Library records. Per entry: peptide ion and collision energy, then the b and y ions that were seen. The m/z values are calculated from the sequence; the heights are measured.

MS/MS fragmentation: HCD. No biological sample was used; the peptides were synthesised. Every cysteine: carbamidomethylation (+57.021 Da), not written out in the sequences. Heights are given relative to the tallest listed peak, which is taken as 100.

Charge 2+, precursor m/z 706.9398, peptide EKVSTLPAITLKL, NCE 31
{258.145, 40} [b2];
{260.197, 59} [y2];
{357.213, 100} [b3];
{373.281, 12} [y3];
{444.245, 10} [b4];
{474.329, 31} [y4];
{520.803, 3} [b10++];
{545.293, 5} [b5];
{587.413, 9} [y5];
{642.419, 14} [y12++];
{658.377, 19} [b6];
{755.503, 90} [y7];
{826.467, 5} [b8];
{868.587, 21} [y8];
{939.551, 9} [b9];
{969.634, 17} [y9];
{1040.599, 7} [b10];
{1056.666, 71} [y10];
{1153.683, 9} [b11];
{1155.735, 52} [y11]

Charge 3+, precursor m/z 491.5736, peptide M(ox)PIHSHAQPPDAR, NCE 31
{175.119, 8} [y1];
{181.095, 6} [y3++];
{229.622, 4} [y4++];
{245.095, 5} [b2];
{246.156, 98} [y2];
{278.148, 47} [y5++];
{358.180, 8} [b3];
{360.168, 16} [b6++];
{361.183, 5} [y3];
{395.687, 12} [b7++];
{446.225, 6} [y8++];
{458.236, 27} [y4];
{459.716, 16} [b8++];
{489.741, 6} [y9++];
{495.238, 4} [b4];
{555.289, 100} [y5];
{558.271, 17} [y10++];
{582.270, 6} [b5];
{614.813, 6} [y11++];
{663.339, 14} [y12++];
{683.347, 12} [y6];
{719.329, 6} [b6];
{754.384, 13} [y7];
{790.366, 10} [b7];
{891.443, 8} [y8];
{918.425, 10} [b8];
{978.475, 4} [y9]

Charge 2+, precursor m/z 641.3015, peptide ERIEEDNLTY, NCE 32
{182.081, 37} [y1];
{283.129, 36} [y2];
{286.151, 4} [b2];
{399.235, 2} [b3];
{443.699, 4} [b7++];
{500.241, 6} [b8++];
{510.256, 2} [y4];
{528.278, 10} [b4];
{550.765, 9} [b9++];
{657.320, 7} [b5];
{754.325, 3} [y6];
{772.347, 39} [b6];
{886.390, 100} [b7];
{999.474, 37} [b8];
{1100.522, 9} [b9]